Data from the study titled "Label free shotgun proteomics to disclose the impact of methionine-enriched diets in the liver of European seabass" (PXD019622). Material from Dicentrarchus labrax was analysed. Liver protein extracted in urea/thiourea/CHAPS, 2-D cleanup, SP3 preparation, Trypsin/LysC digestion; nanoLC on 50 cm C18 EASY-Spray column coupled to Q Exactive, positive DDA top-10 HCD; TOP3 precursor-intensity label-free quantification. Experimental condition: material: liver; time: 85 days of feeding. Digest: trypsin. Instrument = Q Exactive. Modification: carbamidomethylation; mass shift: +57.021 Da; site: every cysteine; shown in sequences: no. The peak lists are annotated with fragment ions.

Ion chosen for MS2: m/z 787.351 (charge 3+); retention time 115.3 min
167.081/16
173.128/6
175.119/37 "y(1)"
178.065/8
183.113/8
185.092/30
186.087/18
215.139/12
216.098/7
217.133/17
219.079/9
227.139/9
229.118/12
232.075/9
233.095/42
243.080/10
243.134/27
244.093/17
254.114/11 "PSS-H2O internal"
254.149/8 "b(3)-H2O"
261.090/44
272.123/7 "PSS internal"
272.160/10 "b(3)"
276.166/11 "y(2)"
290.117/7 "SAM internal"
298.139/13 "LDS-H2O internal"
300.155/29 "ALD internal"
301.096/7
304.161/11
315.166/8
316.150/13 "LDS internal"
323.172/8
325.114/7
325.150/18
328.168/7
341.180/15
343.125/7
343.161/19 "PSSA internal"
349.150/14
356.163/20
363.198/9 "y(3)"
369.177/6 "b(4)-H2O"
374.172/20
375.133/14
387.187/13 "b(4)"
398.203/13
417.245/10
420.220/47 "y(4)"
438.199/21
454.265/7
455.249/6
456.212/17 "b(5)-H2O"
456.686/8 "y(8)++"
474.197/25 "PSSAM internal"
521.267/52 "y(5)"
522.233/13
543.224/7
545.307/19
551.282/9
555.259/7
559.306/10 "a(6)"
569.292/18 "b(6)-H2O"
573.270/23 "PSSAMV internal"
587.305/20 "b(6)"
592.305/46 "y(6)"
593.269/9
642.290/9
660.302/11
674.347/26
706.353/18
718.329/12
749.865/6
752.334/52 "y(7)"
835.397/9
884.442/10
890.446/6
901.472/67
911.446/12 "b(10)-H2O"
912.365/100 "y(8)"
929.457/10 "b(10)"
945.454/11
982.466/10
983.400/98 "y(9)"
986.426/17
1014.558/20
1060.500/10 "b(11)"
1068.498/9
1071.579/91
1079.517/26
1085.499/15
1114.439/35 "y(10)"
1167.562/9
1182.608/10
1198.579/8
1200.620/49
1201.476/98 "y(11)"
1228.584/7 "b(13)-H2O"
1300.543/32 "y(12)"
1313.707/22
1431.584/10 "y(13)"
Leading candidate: SALDSLPSSAMVSMACCATGSTR (confidence 0.99)
Elemental formula: C92H158N28O36S4 | Theoretical neutral mass: 2359.0276 Da | Intensity explained: 47% | Backbone bonds with an ion: 16 of 22 | Taxon: Dicentrarchus labrax | Observed mass: 2359.031 Da | Stretches of unproven order: S1-L3, S5-L6, P7-A10